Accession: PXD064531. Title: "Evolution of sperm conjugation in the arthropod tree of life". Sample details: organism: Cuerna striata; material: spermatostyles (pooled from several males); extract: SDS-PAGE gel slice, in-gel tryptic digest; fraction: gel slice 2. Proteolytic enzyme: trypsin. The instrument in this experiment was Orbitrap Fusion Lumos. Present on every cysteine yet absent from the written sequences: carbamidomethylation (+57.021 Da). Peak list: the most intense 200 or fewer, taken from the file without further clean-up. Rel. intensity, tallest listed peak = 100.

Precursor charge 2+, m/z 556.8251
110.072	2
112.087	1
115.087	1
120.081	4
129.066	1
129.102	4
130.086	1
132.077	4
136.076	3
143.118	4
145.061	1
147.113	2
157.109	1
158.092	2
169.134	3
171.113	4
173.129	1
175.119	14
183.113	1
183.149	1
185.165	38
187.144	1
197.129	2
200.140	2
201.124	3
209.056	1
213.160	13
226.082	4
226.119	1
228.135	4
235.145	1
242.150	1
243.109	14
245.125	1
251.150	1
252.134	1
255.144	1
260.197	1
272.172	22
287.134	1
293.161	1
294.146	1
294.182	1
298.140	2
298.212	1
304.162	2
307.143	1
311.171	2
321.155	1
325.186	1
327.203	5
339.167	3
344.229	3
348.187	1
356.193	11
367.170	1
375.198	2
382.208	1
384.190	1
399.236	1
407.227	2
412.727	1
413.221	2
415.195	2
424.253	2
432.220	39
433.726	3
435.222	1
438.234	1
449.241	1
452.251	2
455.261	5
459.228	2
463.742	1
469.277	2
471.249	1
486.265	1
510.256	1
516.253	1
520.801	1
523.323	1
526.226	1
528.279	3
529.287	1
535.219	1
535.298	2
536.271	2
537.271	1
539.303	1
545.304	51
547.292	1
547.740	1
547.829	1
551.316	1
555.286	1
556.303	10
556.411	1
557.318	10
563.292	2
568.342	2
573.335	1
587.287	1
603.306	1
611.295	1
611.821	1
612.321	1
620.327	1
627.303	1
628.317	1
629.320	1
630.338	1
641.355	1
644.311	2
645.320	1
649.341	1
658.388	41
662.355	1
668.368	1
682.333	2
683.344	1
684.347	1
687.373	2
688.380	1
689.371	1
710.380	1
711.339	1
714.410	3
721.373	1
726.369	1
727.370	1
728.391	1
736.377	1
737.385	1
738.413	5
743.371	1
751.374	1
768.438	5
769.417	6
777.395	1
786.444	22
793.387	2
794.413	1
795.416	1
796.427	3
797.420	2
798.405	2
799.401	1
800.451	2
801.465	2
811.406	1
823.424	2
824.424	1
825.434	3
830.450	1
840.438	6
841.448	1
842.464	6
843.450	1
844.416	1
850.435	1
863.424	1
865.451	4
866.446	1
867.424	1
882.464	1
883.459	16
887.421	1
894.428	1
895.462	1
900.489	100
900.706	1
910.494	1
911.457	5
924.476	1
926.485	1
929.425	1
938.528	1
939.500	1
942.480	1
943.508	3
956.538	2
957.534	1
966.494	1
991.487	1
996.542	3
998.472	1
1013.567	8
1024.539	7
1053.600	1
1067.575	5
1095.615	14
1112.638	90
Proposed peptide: VINQLIGAER (confidence 0.99)
Modifications: none
Monoisotopic mass: 1111.6350 Da
Share of listed intensity explained: 65%
Backbone bonds with an ion: 9 of 9
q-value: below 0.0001
Measured neutral mass: 1111.636 Da
Residues whose order the peaks leave open: none
Fragment ions: imm(R-NH3) (112.087), internal GA (129.066), internal IG-CO (143.118), y1-H2O (157.109), y1-NH3 (158.092), internal IG (171.113), y1 (175.119), a2 (185.165), internal IN-CO (200.140), b2 (213.160), internal IN (228.135), internal QL (242.150), internal NQ (243.109), y2-NH3 (287.134), y2 (304.162), b3 (327.203), internal INQ (356.193), y3 (375.198), y4-NH3 (415.195), y4 (432.220), b4-NH3 (438.234), b4 (455.261), internal INQL (469.277), y5-NH3 (528.279), y5-NH3 13C (529.287), y5 (545.304), b5-NH3 (551.316), b5 (568.342), y6 (658.388), y7-H2O (768.438), y7-NH3 (769.417), y7 (786.444), y8-NH3 (883.459), y8 (900.489), b9 (938.528), y9-NH3 (996.542), y9 (1013.567), precursor (1112.638)